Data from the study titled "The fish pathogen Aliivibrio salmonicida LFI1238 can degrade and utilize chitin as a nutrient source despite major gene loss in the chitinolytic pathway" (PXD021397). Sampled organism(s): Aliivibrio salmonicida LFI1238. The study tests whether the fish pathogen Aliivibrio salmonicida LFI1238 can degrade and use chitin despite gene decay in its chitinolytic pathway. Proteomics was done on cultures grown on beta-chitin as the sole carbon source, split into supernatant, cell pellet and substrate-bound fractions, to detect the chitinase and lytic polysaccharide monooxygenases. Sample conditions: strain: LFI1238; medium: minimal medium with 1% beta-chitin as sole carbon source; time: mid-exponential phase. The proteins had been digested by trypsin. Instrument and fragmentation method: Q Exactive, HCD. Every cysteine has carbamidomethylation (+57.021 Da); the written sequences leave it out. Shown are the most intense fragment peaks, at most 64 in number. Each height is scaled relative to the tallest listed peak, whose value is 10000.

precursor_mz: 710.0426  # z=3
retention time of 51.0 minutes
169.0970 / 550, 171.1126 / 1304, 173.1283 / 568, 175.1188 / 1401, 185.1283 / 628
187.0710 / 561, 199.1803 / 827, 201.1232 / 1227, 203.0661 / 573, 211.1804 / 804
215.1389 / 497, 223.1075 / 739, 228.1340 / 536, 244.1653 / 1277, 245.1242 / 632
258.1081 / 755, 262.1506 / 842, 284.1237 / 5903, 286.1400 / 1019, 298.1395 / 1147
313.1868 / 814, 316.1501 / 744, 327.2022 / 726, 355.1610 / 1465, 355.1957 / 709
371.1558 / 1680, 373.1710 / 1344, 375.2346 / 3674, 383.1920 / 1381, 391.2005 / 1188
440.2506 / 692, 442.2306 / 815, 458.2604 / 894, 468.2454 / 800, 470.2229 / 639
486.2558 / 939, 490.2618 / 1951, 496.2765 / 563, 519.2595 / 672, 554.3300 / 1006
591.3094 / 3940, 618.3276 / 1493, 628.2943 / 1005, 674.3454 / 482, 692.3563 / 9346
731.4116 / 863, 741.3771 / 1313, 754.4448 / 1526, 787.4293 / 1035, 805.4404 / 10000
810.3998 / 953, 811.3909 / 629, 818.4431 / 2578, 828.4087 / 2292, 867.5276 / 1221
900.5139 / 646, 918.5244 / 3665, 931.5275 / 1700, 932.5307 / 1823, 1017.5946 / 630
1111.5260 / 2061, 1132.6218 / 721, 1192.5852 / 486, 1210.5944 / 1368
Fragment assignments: y1 (175.1188) | y2 (262.1506) | y3 (375.2346) | y4 (490.2618) | y5 (591.3094) | y6 (692.3563) | y7 (805.4404) | y8 (918.5244) | y9 (1017.5946) | y10 (1132.6218) | b2 (185.1283) | b3 (313.1868) | b4 (442.2306) | b6 (628.2943) | b7 (741.3771) | b8 (828.4087) | b11 (1111.5260) | b12 (1210.5944) | y2-NH3 (245.1242) | y6-H2O (674.3454) | y7-H2O (787.4293) | y8-H2O (900.5139) | b8-H2O (810.3998) | b12-H2O (1192.5852) | int PA (169.0970) | int LS-CO (173.1283) | int EG (187.0710) | int LS (201.1232) | int LT (215.1389) | int QE (258.1081) | int PAD (284.1237) | int DIS-H2O (298.1395) | int DIS (316.1501) | int SPAD (371.1558) | int PADV (383.1920) | int PADVI (496.2765)
Plausible peptides:
* LAQEGELSPADVILTTDISR	99%
Elemental formula: C91H154N24O34; Theoretical neutral mass: 2127.1059 Da; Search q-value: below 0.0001; Source protein: Iron(III) ABC transporter, periplasmic iron-compound-binding protein (fbpA, B6EL20); Organism: Aliivibrio salmonicida
Probably mixed in: GIDSLLSIVQM(ox)PK (2+), giving b2 (171.1126) | y2 (244.1653) | b3 (286.1400) | b4 (373.1710) | y3 (391.2005) | b5 (486.2558) | y4 (519.2595) | y5 (618.3276) | y6 (731.4116) | y7 (818.4431) | y8 (931.5275)